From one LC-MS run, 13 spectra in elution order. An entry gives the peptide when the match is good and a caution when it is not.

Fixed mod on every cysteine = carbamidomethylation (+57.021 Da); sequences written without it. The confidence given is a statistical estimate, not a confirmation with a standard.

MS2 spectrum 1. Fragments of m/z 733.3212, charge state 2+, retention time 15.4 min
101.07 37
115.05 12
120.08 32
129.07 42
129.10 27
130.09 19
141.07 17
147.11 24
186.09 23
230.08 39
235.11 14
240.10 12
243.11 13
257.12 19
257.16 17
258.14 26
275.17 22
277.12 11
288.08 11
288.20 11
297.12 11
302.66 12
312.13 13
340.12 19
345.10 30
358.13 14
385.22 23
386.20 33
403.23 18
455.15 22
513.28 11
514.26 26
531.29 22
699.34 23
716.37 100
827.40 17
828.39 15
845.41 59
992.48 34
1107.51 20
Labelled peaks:
* 147.11 = y1 +K
* 275.17 = y2 +Q
* 403.23 = y3 +Q
* 531.29 = y4 +Q
* 716.37 = y6 +GQ
* 845.41 = y7 +E
* 992.48 = y8 +F
* 1107.51 = y9 +D
* 129.07 = b2 +GA
* 186.09 = b3 +G
* 243.11 = b4 +G
* 358.13 = b5 +D
* 129.10 = y1-H2O
* 130.09 = y1-NH3
* 257.16 = y2-H2O
* 258.14 = y2-NH3
* 386.20 = y3-NH3
* 513.28 = y4-H2O
* 514.26 = y4-NH3
* 699.34 = y6-NH3
* 827.40 = y7-H2O
* 828.39 = y7-NH3
* 340.12 = b5-H2O
* 455.15 = b6-H2O
* 101.07 = a2
* 115.05 = internal-GG
* 230.08 = internal-GGD
* 257.12 = internal-QQ
* 277.12 = internal-FE
* 288.08 = internal-GDD
* 345.10 = internal-GGDD
* 120.08 = Imm-F
Leading candidate: GAGGDDFEGQQQQK picked at isotope +1 (confidence 99%)
Calculated monoisotopic mass: 1463.6277 Da; Precursor neutral mass: 1464.628 Da (M+1 peak)

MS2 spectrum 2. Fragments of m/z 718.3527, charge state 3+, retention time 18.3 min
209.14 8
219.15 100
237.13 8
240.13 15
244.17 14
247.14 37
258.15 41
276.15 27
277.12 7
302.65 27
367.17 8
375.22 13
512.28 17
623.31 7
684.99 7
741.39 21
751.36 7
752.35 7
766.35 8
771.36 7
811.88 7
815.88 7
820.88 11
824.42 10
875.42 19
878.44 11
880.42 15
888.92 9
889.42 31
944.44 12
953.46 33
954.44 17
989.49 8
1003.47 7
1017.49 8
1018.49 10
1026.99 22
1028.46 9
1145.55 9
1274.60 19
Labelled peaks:
* 276.15 = y2 +EK
* 375.22 = y3 +V
* 512.28 = y4 +H
* 741.39 = y6 +TQ
* 878.44 = y7 +H
* 824.42 = y13^2+
* 888.92 = y14^2+ +E
* 953.46 = y15^2+ +E
* 1026.99 = y16^2+ +F
* 684.99 = y16^3+
* 247.14 = b2 +VF
* 1017.49 = b8
* 1145.55 = b9 +Q
* 1274.60 = b10 +E
* 820.88 = b13^2+ +HTQ
* 889.42 = b14^2+ +H
* 1003.47 = b16^2+ +VE
* 258.15 = y2-H2O
* 623.31 = y5-NH3
* 989.49 = y8-H2O
* 944.44 = y15-H2O^2+
* 1018.49 = y16-NH3^2+
* 811.88 = b13-H2O^2+
* 880.42 = b14-H2O^2+
* 219.15 = a2
* 209.14 = internal-HV-CO
* 237.13 = internal-HV
* 277.12 = internal-FE
* 367.17 = internal-HTQ
Leading candidate: VFEEVRQEQEHTQHVEK picked at isotope +1 (confidence 99%)
Calculated monoisotopic mass: 2151.0345 Da; Precursor neutral mass: 2152.036 Da (M+1 peak)

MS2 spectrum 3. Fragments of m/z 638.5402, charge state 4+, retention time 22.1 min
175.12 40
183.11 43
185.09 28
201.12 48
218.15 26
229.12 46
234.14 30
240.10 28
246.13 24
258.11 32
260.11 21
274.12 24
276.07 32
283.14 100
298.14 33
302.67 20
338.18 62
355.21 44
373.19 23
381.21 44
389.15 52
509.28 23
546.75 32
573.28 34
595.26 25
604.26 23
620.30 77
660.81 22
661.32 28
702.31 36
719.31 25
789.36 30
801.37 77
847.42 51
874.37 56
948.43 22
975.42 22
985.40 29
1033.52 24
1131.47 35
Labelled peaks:
* 218.15 = y2 +AK
* 355.21 = y3 +H
* 573.28 = y5 +SM
* 874.37 = y8 +GDE
* 1131.47 = y10 +EQ
* 975.42 = y18^2+
* 229.12 = b2 +LD
* 389.15 = b3 +C
* 660.81 = b12^2+
* 338.18 = y3-NH3
* 985.40 = y9-NH3
* 719.31 = y13-NH3^2+
* 201.12 = a2
* 373.19 = internal-CLV
Leading candidate: LDCLVHEATGHSVEQGDESMHAK picked at isotope +1 (confidence 90%)
Calculated monoisotopic mass: 2549.1275 Da; Precursor neutral mass: 2550.132 Da (M+1 peak)

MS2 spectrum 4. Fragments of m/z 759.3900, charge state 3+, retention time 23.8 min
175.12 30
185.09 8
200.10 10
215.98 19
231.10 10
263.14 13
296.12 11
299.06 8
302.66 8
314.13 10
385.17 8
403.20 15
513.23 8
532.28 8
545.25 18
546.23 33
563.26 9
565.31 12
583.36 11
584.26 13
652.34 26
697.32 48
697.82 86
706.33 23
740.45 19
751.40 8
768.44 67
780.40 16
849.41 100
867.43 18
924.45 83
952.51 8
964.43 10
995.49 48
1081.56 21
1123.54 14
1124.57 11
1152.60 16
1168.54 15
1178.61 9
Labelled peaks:
* 175.12 = y1 +R
* 565.31 = y4 +YQV
* 652.34 = y5 +S
* 780.40 = y6 +Q
* 867.43 = y7 +S
* 924.45 = y8 +G
* 995.49 = y9 +A
* 1123.54 = y10 +Q
* 583.36 = b5
* 768.44 = b7 +NA
* 952.51 = b9 +PS
* 1081.56 = b10 +E
* 1152.60 = b11 +A
* 697.32 = y13-NH3^2+
* 751.40 = b7-NH3
* 532.28 = b10-H2O^2+
* 185.09 = internal-PS
* 200.10 = internal-AQ
* 296.12 = internal-PSE-H2O
* 314.13 = internal-PSE
* 385.17 = internal-APSE
* 513.23 = internal-PSEAQ
* 697.82 = y13-NH3^2+ 13C
Leading candidate: VIRVDNAPSEAQAGSQSYQVR picked at isotope +1 (confidence 99%)
Calculated monoisotopic mass: 2274.1353 Da; Precursor neutral mass: 2275.148 Da (M+1 peak)

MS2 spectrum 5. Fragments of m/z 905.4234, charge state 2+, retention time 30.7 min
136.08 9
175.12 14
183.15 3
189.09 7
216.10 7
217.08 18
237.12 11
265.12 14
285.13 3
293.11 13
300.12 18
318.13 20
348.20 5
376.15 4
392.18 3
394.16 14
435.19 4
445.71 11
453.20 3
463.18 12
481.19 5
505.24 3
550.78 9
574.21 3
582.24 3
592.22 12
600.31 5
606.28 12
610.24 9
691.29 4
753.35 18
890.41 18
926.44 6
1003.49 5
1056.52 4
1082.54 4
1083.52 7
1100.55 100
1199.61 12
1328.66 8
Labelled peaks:
* 175.12 = y1 +R
* 606.28 = y5
* 753.35 = y6 +F
* 890.41 = y7 +H
* 445.71 = y7^2+
* 1003.49 = y8 +I
* 1100.55 = y9 +P
* 550.78 = y9^2+
* 1199.61 = y10 +V
* 600.31 = y10^2+
* 1328.66 = y11 +E
* 217.08 = b2 +SE
* 318.13 = b3 +T
* 481.19 = b4 +Y
* 610.24 = b5 +E
* 1082.54 = y9-H2O
* 1083.52 = y9-NH3
* 300.12 = b3-H2O
* 463.18 = b4-H2O
* 592.22 = b5-H2O
* 691.29 = b6-H2O
* 189.09 = a2
* 453.20 = a4
* 582.24 = a5
* 216.10 = internal-TN
* 237.12 = internal-TY-CO
* 265.12 = internal-TY
* 285.13 = internal-HF
* 293.11 = internal-YE
* 348.20 = internal-PIH
* 376.15 = internal-ETY-H2O
* 392.18 = internal-YEV
* 394.16 = internal-ETY
* 136.08 = Imm-Y
Leading candidate: SETYEVPIHFTTNDR picked at isotope +1 (confidence 99%)
Calculated monoisotopic mass: 1807.8377 Da; Precursor neutral mass: 1808.832 Da (M+1 peak)

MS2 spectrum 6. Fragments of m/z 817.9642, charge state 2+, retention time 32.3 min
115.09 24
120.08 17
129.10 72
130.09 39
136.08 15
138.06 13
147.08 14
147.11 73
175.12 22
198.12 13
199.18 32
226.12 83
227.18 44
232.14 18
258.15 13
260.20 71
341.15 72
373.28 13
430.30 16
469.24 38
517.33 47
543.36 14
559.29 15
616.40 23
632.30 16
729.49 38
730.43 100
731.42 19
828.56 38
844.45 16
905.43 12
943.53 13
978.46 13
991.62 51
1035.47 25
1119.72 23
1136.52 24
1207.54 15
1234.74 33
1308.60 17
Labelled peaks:
* 147.11 = y1 +K
* 260.20 = y2 +I
* 373.28 = y3 +I
* 430.30 = y4 +G
* 517.33 = y5 +S
* 616.40 = y6 +V
* 729.49 = y7 +L
* 828.56 = y8 +V
* 991.62 = y9 +Y
* 1119.72 = y10 +K
* 1234.74 = y11 +D
* 730.43 = y13^2+ +PQ
* 905.43 = b8
* 559.29 = b10^2+ +LV
* 129.10 = y1-H2O
* 130.09 = y1-NH3
* 147.08 = a2
* 198.12 = internal-PQ-CO
* 199.18 = internal-II-CO
* 226.12 = internal-PQ
* 227.18 = internal-II
* 258.15 = internal-SGI
* 341.15 = internal-PQD
* 469.24 = internal-PQDK
* 136.08 = Imm-Y
Leading candidate: SSPQDKYVLVSGIIK picked at isotope +1 (confidence 99%)
Calculated monoisotopic mass: 1632.9087 Da; Precursor neutral mass: 1633.914 Da (M+1 peak)

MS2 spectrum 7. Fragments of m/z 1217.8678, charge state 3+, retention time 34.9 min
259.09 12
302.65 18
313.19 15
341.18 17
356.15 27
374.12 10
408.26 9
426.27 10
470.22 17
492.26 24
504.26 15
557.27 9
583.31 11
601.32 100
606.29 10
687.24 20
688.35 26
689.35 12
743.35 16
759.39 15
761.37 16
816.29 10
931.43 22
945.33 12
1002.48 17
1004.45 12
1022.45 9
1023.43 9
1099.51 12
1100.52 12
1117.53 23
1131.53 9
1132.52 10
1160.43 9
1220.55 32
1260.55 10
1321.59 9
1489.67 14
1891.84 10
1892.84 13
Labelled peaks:
* 504.26 = y4
* 601.32 = y5 +P
* 688.35 = y6 +S
* 759.39 = y7 +A
* 931.43 = y9 +GD
* 1002.48 = y10 +A
* 1131.53 = y11 +E
* 1260.55 = y12 +E
* 761.37 = b7
* 1004.45 = b9 +EN
* 1117.53 = b10 +L
* 583.31 = y5-H2O
* 743.35 = b7-H2O
* 1100.52 = b10-NH3
* 259.09 = internal-EE
* 313.19 = internal-SPK
* 341.18 = internal-PKD
* 356.15 = internal-PEE
* 374.12 = internal-EDE
* 470.22 = internal-PKDE
* 687.24 = internal-PEESED
* 1132.52 = y11 13C
Leading candidate: EKESSTVENLPEESEDEEVDLEEAGDASPKDEL picked at isotope +3 (confidence 90%)
Calculated monoisotopic mass: 3647.5857 Da; Precursor neutral mass: 3650.582 Da (M+3 peak)

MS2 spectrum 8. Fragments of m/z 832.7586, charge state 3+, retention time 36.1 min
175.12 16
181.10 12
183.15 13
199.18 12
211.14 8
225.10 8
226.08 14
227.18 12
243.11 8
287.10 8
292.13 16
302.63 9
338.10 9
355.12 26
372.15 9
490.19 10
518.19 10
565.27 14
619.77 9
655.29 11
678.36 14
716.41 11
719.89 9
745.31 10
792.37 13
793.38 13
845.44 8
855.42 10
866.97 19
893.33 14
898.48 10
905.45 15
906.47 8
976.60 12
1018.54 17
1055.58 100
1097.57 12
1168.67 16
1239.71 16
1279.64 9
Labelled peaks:
* 175.12 = y1 +R
* 716.41 = y7
* 845.44 = y8 +E
* 1055.58 = y10 +PL
* 1168.67 = y11 +I
* 1239.71 = y12 +A
* 866.97 = y17^2+
* 243.11 = b2 +QN
* 372.15 = b3 +E
* 225.10 = b2-H2O
* 226.08 = b2-NH3
* 355.12 = b3-NH3
* 518.19 = b4-NH3
* 745.31 = b6-H2O
* 619.77 = b11-H2O^2+
* 655.29 = b12-H2O^2+
* 183.15 = internal-IP-CO
* 211.14 = internal-IP
* 565.27 = internal-PTTGHA
Leading candidate: QNEYIDPTTGHAIPLETALAQGR picked at isotope +1 (confidence 90%)
Calculated monoisotopic mass: 2494.2452 Da; Precursor neutral mass: 2495.254 Da (M+1 peak)

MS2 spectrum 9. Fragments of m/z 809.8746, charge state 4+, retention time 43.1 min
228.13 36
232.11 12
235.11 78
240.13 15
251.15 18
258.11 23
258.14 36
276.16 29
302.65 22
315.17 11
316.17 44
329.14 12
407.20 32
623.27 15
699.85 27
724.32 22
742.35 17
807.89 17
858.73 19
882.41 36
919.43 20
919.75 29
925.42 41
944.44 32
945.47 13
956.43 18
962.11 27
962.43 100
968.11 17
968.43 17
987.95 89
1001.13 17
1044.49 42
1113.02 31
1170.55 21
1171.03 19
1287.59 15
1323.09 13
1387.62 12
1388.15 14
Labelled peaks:
* 276.16 = y2 +EK
* 407.20 = y3 +M
* 623.27 = y5 +SE
* 724.32 = y6 +T
* 699.85 = y11^2+
* 807.89 = y13^2+ +SE
* 944.44 = y16^2+ +GSE
* 987.95 = y17^2+ +S
* 1044.49 = y18^2+ +L
* 1113.02 = y19^2+ +H
* 742.35 = y19^3+
* 1170.55 = y20^2+ +D
* 1287.59 = y22^2+ +SF
* 858.73 = y22^3+
* 1323.09 = y23^2+ +A
* 882.41 = y23^3+
* 1387.62 = y24^2+ +E
* 925.42 = y24^3+
* 968.11 = y25^3+ +Q
* 1001.13 = y26^3+ +V
* 235.11 = b2 +FS
* 258.14 = y2-H2O
* 316.17 = b3-H2O
* 228.13 = internal-VQ
* 251.15 = internal-HL
* 258.11 = internal-QE
* 315.17 = internal-SVQ
* 329.14 = internal-QEA
Leading candidate: FSVQEASFDHLSGSESELREYITSEMEK picked at isotope +1 (confidence 98%)
Calculated monoisotopic mass: 3234.4663 Da; Precursor neutral mass: 3235.469 Da (M+1 peak)

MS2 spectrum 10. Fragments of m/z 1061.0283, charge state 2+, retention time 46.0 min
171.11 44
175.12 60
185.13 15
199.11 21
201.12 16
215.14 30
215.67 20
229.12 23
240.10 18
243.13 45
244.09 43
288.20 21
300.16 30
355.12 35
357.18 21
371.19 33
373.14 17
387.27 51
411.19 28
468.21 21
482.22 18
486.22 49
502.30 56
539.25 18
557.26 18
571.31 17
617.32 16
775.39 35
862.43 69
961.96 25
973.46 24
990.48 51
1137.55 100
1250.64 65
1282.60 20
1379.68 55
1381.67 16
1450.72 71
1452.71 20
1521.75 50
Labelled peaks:
* 175.12 = y1 +R
* 288.20 = y2 +L
* 387.27 = y3 +V
* 502.30 = y4 +D
* 617.32 = y5 +D
* 775.39 = y7 +SA
* 862.43 = y8 +S
* 990.48 = y9 +Q
* 1137.55 = y10 +F
* 1250.64 = y11 +L
* 1379.68 = y12 +E
* 1450.72 = y13 +A
* 1521.75 = y14 +A
* 243.13 = b2 +LE
* 371.19 = b3 +Q
* 486.22 = b4 +D
* 973.46 = y9-NH3
* 468.21 = b4-H2O
* 215.14 = a2
* 185.13 = internal-LA
* 201.12 = internal-DL-CO
* 229.12 = internal-DL
* 244.09 = internal-QD
* 300.16 = internal-DLA
* 355.12 = internal-EQD-H2O
* 357.18 = internal-QDL
* 373.14 = internal-EQD
Leading candidate: LEQDLAAELFQSSADDVLR picked at isotope +1 (confidence 99%)
Calculated monoisotopic mass: 2119.0433 Da; Precursor neutral mass: 2120.042 Da (M+1 peak)

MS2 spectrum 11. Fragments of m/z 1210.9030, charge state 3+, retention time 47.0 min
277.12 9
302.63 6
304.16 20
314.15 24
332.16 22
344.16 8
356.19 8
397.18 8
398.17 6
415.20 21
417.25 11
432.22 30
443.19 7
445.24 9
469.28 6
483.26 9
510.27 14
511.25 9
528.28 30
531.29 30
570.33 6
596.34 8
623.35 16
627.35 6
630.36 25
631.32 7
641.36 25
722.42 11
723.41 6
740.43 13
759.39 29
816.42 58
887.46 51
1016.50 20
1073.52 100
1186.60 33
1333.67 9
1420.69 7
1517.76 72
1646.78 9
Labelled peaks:
* 304.16 = y2 +ER
* 432.22 = y3 +Q
* 531.29 = y4 +V
* 630.36 = y5 +V
* 816.42 = y7 +GE
* 887.46 = y8 +A
* 1016.50 = y9 +E
* 1073.52 = y10 +G
* 1186.60 = y11 +L
* 1333.67 = y12 +F
* 1517.76 = y14 +PS
* 415.20 = b5
* 528.28 = b6 +L
* 641.36 = b7 +I
* 740.43 = b8 +V
* 397.18 = b5-H2O
* 398.17 = b5-NH3
* 510.27 = b6-H2O
* 511.25 = b6-NH3
* 623.35 = b7-H2O
* 722.42 = b8-H2O
* 277.12 = internal-FE
* 314.15 = internal-PSF-H2O
* 332.16 = internal-PSF
* 344.16 = internal-TGGQ
* 356.19 = internal-GGQL
* 445.24 = internal-PSFL
Leading candidate: ATGGQLIVTMSNMDGEETFEPSFLGEAGEVVQER picked at isotope +2 (confidence 95%)
Calculated monoisotopic mass: 3627.6709 Da; Precursor neutral mass: 3629.687 Da (M+2 peak)

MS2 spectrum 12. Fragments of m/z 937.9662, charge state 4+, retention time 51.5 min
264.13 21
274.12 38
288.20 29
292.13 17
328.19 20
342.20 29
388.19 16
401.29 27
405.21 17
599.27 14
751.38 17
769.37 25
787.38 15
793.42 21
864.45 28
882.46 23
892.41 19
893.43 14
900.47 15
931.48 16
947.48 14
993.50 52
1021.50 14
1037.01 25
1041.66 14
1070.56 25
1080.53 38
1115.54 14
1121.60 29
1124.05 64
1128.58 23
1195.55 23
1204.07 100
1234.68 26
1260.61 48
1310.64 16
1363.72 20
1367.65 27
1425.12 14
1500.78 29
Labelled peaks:
* 288.20 = y2 +LR
* 401.29 = y3 +I
* 793.42 = y6 +YND
* 864.45 = y7 +A
* 993.50 = y8 +E
* 1121.60 = y9 +K
* 1234.68 = y10 +L
* 1363.72 = y11 +E
* 1037.01 = y17^2+
* 1080.53 = y18^2+ +S
* 1124.05 = y19^2+ +S
* 1204.07 = y20^2+ +C
* 1260.61 = y21^2+ +I
* 1367.65 = y23^2+ +DV
* 787.38 = b8
* 900.47 = b9 +L
* 1128.58 = b11 +ID
* 1500.78 = b14 +VIC
* 1115.54 = y19-NH3^2+
* 1195.55 = y20-NH3^2+
* 769.37 = b8-H2O
* 882.46 = b9-H2O
* 274.12 = internal-IC
* 328.19 = internal-IDV
* 342.20 = internal-LID
Leading candidate: GLGTDETILIDVICSSSNEEIHELKEAYNDILR picked at isotope +2 (confidence 99%)
Calculated monoisotopic mass: 3745.8357 Da; Precursor neutral mass: 3747.836 Da (M+2 peak)

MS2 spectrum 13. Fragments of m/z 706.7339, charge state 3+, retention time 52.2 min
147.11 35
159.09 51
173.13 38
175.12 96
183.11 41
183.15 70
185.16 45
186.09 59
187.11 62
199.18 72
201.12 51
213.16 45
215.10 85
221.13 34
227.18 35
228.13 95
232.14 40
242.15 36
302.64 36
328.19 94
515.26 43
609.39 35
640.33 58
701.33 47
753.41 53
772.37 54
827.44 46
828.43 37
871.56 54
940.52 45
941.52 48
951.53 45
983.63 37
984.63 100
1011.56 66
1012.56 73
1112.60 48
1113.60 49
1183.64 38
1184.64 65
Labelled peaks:
* 147.11 = y1 +K
* 640.33 = y6
* 753.41 = y7 +L
* 227.18 = b2 +LL
* 199.18 = a2
Leading candidate: LLGLALLENANELLTFASSK picked at isotope +1 (confidence 60%)
Precursor neutral mass: 2117.180 Da (M+1 peak)

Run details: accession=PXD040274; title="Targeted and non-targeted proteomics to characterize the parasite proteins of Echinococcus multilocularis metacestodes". Material from Echinococcus multilocularis was analysed. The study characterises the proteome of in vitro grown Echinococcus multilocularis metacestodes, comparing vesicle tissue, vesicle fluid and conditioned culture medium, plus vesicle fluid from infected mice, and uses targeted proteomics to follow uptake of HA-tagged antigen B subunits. Conditions of this sample: material: metacestode vesicle tissue; method: nanoLC C18, Q Exactive, data-dependent label-free. Digestion was done with trypsin. The data were collected using HCD fragmentation.